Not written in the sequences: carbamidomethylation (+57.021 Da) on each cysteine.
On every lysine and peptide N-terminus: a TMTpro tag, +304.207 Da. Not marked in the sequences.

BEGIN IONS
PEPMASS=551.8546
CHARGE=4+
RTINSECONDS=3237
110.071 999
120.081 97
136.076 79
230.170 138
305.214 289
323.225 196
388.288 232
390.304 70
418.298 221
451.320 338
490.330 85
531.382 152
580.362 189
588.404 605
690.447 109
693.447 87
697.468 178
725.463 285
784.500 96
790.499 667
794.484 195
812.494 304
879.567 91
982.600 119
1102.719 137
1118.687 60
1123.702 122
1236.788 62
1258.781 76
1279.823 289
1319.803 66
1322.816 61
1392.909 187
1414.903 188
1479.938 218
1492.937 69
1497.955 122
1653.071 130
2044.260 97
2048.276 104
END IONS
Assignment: LIGHSLGKPLEK
Estimated probability: 0.99
Also possible: n/a
PTMs: only the fixed ones; Formula: C83[13C]21H177N19[15N]6O25; Precursor error: +0.9 ppm; Explained intensity: 75%; Bond coverage: 11 of 11; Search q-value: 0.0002; Source protein: Rab3 GTPase-activating protein catalytic subunit (Rab3gap1, F1LP59); Position in protein: 65-76; Organism: Rattus norvegicus; Precursor neutral mass: 2203.389 Da; Stretches of unproven order: none
Fragment ions: immonium H = 110.071 | whole tag = 305.214 | a1 = 390.304 | b1 = 418.298 | y1 = 451.320 | internal GK = 490.330 | b2 = 531.382 | y2 = 580.362 | b3 = 588.404 | internal SLGK = 690.447 | y3 = 693.447 | a4 = 697.468 | b4 = 725.463 | a5 = 784.500 | y4 = 790.499 | b5-H2O = 794.484 | b5 = 812.494 | b7 = 982.600 | y6 = 1279.823 | y7 = 1392.909 | b8 = 1414.903 | y8 = 1479.938

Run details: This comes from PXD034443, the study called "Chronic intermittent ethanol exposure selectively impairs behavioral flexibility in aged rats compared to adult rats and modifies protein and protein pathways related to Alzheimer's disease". Species of origin: Rattus norvegicus. Experimental condition: material: hippocampus; time: young adult (8 weeks old at start); tmt mix: ethanol gavage and water gavage rats; fraction: 22. Protease for the digest: trypsin. The peptides were measured on Q Exactive HF.